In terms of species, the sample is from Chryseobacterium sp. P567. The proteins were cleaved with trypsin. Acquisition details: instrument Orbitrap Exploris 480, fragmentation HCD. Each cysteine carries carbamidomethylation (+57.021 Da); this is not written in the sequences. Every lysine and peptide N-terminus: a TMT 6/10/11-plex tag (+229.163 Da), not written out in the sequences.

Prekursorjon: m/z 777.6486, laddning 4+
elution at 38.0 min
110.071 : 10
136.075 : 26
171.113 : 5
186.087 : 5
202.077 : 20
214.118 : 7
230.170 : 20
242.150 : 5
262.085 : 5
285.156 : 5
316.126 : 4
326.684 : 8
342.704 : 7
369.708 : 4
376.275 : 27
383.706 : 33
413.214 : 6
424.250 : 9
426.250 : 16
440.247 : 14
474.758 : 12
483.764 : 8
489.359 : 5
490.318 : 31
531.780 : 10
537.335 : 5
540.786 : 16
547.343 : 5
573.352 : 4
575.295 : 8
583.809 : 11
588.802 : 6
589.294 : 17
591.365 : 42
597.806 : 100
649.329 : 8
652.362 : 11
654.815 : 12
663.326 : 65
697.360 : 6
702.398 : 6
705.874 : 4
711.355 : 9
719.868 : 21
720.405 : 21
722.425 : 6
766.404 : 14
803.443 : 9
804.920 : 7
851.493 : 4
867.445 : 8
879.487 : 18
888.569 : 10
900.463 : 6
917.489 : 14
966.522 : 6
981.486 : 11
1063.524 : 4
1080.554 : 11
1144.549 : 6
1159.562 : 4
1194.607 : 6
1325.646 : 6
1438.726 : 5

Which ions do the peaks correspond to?
597.81 b(9)++; 663.33 b(10)++; 591.37 y(3); 383.71 b(5)++; 490.32 y(2); 376.28 y(1); 136.08 Imm-Y; 720.41 y(4); 719.87 b(11)++; 230.17 cleaved tag; 879.49 b(6); 589.29 b(9)-NH3++; 540.79 b(8)++; 766.40 b(5); 917.49 y(6)-CH4SO; 440.25 b(6)++; 654.82 b(10)-NH3++; 474.76 b(7)-H2O++; 1080.55 b(8); 652.36 b(4); 981.49 y(6); 531.78 b(8)-H2O++; 110.07 Imm-H; 803.44 y(5)-CH4SO; 711.36 b(11)-NH3++; 424.25 b(2); 483.76 b(7)++; 867.45 y(5); 326.68 b(4)++; 804.92 b(13)++; 214.12 internal-VN; 702.40 y(4)-H2O; 588.80 b(9)-H2O++; 1325.65 b(10); 966.52 b(7); 1144.55 y(7); 1194.61 b(9); 537.34 b(3); 262.09 internal-NM(ox); 186.09 internal-NA; 242.15 internal-IGA; 285.16 internal-AVN; 171.11 internal-IG; 1438.73 b(11); 851.49 a(6); 316.13 internal-SNN; 573.35 y(3)-H2O

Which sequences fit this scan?
GHLDNISNNMLIGAVNAYNM(ox)ETNK, 0.99